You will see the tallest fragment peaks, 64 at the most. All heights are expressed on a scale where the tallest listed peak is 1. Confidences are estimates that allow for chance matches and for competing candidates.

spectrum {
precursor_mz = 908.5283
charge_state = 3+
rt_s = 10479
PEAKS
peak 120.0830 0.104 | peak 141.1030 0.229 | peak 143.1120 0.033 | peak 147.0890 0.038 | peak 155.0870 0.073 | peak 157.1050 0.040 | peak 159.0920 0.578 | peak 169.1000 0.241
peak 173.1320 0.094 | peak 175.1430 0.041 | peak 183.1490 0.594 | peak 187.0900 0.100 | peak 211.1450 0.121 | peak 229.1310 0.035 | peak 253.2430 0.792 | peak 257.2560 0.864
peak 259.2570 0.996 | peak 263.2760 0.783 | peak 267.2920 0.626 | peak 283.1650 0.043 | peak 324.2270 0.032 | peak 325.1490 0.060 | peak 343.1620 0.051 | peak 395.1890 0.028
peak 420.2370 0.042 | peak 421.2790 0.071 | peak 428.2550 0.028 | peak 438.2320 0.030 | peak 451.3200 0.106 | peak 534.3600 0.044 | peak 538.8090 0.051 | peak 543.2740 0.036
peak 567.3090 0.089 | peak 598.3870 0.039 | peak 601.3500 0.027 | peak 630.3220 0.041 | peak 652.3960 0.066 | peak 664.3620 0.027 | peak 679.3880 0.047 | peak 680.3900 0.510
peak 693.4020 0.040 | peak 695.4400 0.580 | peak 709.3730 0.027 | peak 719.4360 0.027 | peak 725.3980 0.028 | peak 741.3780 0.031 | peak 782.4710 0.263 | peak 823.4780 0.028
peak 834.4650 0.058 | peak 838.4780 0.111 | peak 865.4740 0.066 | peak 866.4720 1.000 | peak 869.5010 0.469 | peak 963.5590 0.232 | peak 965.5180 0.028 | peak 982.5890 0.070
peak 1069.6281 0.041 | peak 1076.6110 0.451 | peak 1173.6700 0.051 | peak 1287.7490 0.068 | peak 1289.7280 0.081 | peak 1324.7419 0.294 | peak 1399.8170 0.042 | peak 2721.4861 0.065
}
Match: [+304.2071]-DFLWPLPIIPASSISSPFK[+304.2071] [99%]
Mods: a TMTpro tag on the N-terminus and a TMTpro tag on K19
Calculated mass: 2722.5595 Da
Mass error: +1.3 ppm
Bonds covered: 14 of 18
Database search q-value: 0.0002
Neutral mass: 2722.563 Da
Residues the ladder does not order: P5-L6, P10-S12
Peak identities: immonium F (120.0830), immonium W (159.0920), int. LPI (324.2270), int. PASS (343.1620), b1 (420.2370), int. PLPI (421.2790), y1 (451.3200), int. PASSIS (543.2740), b2 (567.3090), y2 (598.3870), a3 (652.3960), b3 (680.3900), y3 (695.4400), y4 (782.4710), a4 (838.4780), b4 (866.4720), y5 (869.5010), y6 (982.5890), y7 (1069.6281), b6 (1076.6110), b7 (1173.6700), y10 (1324.7419), b9 (1399.8170)

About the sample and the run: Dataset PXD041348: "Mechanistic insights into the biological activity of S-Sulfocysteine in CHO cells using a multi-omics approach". The sample is from Cricetulus griseus. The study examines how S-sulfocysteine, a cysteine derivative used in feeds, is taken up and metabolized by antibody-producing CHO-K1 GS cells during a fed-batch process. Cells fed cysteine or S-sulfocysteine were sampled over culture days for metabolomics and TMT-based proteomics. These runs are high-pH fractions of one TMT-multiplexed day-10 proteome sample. The sample: run type: fraction series; strain: CHO-K1 GS; material: cells; extract: tryptic peptides, high pH reversed-phase fraction; fraction: fraction 4. Digestion protease: trypsin. Source instrument: timsTOF Pro.